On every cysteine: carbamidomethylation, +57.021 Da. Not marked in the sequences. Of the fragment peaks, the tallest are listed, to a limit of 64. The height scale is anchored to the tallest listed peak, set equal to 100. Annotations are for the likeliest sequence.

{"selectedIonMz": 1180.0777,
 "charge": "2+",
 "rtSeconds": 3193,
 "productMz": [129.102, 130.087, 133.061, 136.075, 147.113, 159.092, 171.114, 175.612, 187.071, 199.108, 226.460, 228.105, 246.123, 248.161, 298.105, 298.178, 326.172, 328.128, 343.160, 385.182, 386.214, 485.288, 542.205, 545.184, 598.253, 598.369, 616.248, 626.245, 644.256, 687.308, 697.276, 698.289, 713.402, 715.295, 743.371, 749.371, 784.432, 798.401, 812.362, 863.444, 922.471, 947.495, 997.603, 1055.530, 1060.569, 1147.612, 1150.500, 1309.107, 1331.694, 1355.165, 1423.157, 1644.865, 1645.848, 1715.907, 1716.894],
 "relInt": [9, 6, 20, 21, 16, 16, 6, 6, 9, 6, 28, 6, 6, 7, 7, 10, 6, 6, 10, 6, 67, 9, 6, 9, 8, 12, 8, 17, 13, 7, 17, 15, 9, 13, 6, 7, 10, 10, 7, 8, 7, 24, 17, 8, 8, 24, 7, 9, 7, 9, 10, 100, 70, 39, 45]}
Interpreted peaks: y3 386.214, y4 485.288, y5 598.369, y6 713.402, y7 784.432, y8 947.495, y9 1060.569, y10 1147.612, y15 1644.865, y16 1715.907, b6 545.184, b7 644.256, b8 715.295, b7-H2O 626.245, b8-H2O 697.276, internal-VA 171.114, internal-GE 187.071, internal-PT 199.108, internal-GEGV 343.160, Y immonium 136.075
Best hit: DGEGEGVAPTDALSIYADLVPNR
Assignment confidence: 0.99
Chemical formula: C101H159N27O38; Theoretical neutral mass: 2358.1339 Da; Precursor error: +2.9 ppm; Backbone bonds with an ion: 11 of 22; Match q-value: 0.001; Neutral mass: 2358.141 Da; Order not fixed by the main ion series: D1-G6, P9-L13, P21-R23

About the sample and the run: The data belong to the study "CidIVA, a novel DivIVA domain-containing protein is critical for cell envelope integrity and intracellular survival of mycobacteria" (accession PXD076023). Experimental condition: organism: Mycobacterium smegmatis; material: cell lysate immunoprecipitate; treatment: anti-FLAG pull-down; time: 12 h growth. Proteins were cut into peptides with trypsin. Mass spectrometer orbitrap, fragmentation HCD.